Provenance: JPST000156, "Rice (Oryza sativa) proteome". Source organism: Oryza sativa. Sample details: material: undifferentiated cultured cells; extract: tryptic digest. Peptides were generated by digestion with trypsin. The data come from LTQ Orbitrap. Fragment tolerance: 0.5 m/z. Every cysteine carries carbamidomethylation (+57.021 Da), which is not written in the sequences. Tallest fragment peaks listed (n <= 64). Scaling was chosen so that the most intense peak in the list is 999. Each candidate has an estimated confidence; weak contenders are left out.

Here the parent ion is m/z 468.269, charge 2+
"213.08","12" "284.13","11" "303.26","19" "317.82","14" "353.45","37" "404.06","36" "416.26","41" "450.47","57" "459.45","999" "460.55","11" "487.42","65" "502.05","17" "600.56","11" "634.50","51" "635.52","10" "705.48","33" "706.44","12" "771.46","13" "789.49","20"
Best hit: ETAFAIRK
ID confidence: tentative
Alternative assignments: ETAFALRK, tentative
Mass alone cannot separate the I and L versions.
What each peak is for the first candidate: y2 = 303.26, y3 = 416.26, y4 = 487.42, y5 = 634.50, y6 = 705.48, y6++ = 353.45, y7++ = 404.06, b3-H2O = 284.13, b7-H2O = 771.46, precursor-H2O++ = 459.45, y5 M+1 = 635.52, y6 M+1 = 706.44